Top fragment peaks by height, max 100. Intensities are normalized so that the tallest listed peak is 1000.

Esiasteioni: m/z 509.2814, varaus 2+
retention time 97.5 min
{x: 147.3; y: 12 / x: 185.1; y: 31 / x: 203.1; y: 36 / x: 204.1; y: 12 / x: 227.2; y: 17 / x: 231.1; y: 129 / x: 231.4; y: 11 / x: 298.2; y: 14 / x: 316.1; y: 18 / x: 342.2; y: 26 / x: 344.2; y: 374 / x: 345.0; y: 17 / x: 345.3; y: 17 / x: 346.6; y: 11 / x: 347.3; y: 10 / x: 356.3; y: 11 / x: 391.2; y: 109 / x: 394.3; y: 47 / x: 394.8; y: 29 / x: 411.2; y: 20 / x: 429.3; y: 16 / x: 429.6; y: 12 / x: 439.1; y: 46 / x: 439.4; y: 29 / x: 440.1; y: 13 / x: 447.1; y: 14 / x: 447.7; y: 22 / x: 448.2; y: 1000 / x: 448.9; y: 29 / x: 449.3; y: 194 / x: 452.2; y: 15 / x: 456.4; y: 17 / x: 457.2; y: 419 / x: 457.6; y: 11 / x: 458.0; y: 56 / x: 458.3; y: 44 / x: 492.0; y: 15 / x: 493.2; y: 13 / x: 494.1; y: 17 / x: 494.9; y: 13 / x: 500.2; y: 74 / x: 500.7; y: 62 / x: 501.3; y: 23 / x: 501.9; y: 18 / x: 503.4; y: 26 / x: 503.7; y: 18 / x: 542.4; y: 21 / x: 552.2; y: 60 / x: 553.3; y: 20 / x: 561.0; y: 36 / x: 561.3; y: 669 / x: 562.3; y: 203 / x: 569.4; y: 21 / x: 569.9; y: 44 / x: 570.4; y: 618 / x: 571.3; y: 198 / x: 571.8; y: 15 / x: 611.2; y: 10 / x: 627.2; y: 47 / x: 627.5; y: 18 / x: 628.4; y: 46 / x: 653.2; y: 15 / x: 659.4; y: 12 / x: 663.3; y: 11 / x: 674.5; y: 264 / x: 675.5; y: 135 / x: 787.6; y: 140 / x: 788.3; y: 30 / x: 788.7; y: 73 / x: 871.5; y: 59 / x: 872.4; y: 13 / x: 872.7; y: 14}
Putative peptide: DDLLLGPFK
Conf.: confident, 99%
Share of listed intensity explained: 78%
Bond coverage: 6 of 8
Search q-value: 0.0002
From protein: Pyruvate phosphate dikinase AMP/ATP-binding domain-containing protein (AB1Y20_016563, A0AB34IA73)
Protein's organism: Prymnesium parvum
Order not fixed by the main ion series: P7-F8
Annotation:
ion	m/z
y3	391.2
y4	448.2
y5	561.3
y6	674.5
y7	787.6
y7 2+	394.3
b2	231.1
b3	344.2
b4	457.2
b5	570.4
b6	627.2
b8	871.5
b5-H2O	552.2
a2	203.1
a5	542.4
precursor-H2O 2+	500.2
b5-H2O isotope	553.3
y5 isotope	562.3
b5 isotope	571.3
y6 isotope	675.5
b8 isotope	872.4

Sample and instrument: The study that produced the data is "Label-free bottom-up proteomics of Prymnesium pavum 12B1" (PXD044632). The sample is from Prymnesium parvum. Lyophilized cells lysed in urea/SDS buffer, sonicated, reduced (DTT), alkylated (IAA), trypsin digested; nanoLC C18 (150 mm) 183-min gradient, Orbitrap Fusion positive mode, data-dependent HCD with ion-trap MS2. Sample conditions: strain: 12B1; material: lyophilized cell pellet; extract: tryptic peptides (urea/SDS lysate). The proteins underwent trypsin digestion. Fragmentation by CID; spectra measured on Orbitrap Fusion. Fragment m/z values are accurate only to about 0.5.